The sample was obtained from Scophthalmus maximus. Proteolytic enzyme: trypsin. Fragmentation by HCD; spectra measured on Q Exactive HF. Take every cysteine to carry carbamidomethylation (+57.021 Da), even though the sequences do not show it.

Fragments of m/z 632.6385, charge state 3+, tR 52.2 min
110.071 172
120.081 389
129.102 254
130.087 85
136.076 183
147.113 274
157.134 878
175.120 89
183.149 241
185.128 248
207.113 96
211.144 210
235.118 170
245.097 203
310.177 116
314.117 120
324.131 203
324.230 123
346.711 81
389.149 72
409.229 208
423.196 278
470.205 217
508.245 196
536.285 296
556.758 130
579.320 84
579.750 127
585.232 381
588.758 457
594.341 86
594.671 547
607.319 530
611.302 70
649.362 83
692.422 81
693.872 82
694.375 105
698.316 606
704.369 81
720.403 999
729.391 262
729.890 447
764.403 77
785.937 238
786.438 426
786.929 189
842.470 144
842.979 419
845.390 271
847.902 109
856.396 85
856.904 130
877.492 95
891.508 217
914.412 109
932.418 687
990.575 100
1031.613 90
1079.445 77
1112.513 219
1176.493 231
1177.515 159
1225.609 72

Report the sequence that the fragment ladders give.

The neutral mass is 1894.894 Da for the 3+ precursor at m/z 632.6385.

y ions, from the C-terminus, starting at water plus a proton (19.018):
y1 147.113: +128.095 = K
y2 310.177: +163.064 = Y
y3 470.205: +160.028 = C(+57.02)
y4 585.232: +115.027 = D
y5 698.316: +113.084 = L/I
y6 845.390: +147.074 = F
y7 932.418: +87.028 = S
y8 1079.445: +147.027 = M(+15.99)
y9 1176.493: +97.048 = P
Last y -> MH+ (whole peptide): 719.41 = an unresolved gap

b series, N-terminal residue first, counted from a proton (1.007):
b2 185.128: +184.121 = a gap, perhaps A + L/I
b(n) 508.245: +323.117 = an unresolved gap
b(n) 607.319: +99.074 = V
b(n) 720.403: +113.084 = L/I

That gives [184.121 Da][323.117 Da]VLPM[Oxidation]SFLDCYK; these steps do not settle the rest. L stands for leucine or isoleucine, which have the same mass.

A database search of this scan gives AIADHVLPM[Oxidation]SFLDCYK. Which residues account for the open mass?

Gap 184.121 -> AI (184.121)
Gap 323.117 -> ADH (323.123)
Peptide mass: 1894.896 Da (calculated).

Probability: 0.99
Identified fragments: 147.113 -> y1 | 310.177 -> y2 | 470.205 -> y3 | 585.232 -> y4 | 698.316 -> y5 | 845.390 -> y6 | 423.196 -> y6^2 | 932.418 -> y7 | 1079.445 -> y8 | 1176.493 -> y9 | 588.758 -> y9^2 | 856.396 -> y14^2 | 185.128 -> b2 | 508.245 -> b5 | 607.319 -> b6 | 720.403 -> b7 | 409.229 -> b8^2 | 129.102 -> y1-H2O | 130.087 -> y1-NH3 | 914.412 -> y7-H2O | 1112.513 -> y9-CH4SO | 556.758 -> y9-CH4SO^2 | 579.750 -> y9-H2O^2 | 157.134 -> a2 | 579.320 -> a6 | 611.302 -> precursor-CH4SO^3 | 183.149 -> int(LP-CO) | 211.144 -> int(LP) | 245.097 -> int(PM[Oxidation]) | 324.131 -> int(ADH) | 389.149 -> int(LDC) | 110.071 -> imm H | 120.081 -> imm F | 136.076 -> imm Y | 856.904 -> y14^2 iso1